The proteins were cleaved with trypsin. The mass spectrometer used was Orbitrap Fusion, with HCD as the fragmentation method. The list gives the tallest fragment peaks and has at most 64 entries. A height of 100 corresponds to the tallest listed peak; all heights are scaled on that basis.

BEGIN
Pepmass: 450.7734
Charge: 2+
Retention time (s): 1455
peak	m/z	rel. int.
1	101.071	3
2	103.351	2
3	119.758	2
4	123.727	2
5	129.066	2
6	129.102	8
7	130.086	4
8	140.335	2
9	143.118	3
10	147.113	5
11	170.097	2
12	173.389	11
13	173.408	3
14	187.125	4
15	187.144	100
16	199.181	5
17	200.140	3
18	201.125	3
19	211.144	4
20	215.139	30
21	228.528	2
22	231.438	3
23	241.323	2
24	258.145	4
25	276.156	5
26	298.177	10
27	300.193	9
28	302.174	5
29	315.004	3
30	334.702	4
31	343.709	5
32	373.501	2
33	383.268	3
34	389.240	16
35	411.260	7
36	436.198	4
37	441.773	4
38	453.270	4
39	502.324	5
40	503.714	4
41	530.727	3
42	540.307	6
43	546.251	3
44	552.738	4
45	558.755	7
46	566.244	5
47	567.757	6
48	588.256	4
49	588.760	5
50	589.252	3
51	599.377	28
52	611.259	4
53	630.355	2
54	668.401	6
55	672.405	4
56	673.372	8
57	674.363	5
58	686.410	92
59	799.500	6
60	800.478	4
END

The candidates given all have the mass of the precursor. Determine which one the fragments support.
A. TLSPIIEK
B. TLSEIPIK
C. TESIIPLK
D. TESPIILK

TLSPIIEK, listed as A. Matched fragment ions of the b and y series: 11 for A, 8 for B, 2 for C and 2 for D.

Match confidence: 99%
Matched peaks:
147.113,y1+
276.156,y2+
389.240,y3+
502.324,y4+
599.377,y5+
300.193,y5++
686.410,y6+
343.709,y6++
799.500,y7+
215.139,b2+
302.174,b3+
129.102,y1-H2O+
130.086,y1-NH3+
258.145,y2-H2O+
668.401,y6-H2O+
334.702,y6-H2O++
187.144,a2+
441.773,precursor-H2O++
201.125,LS internal
211.144,PI internal
298.177,LSP internal
411.260,LSPI internal
453.270,PIIE internal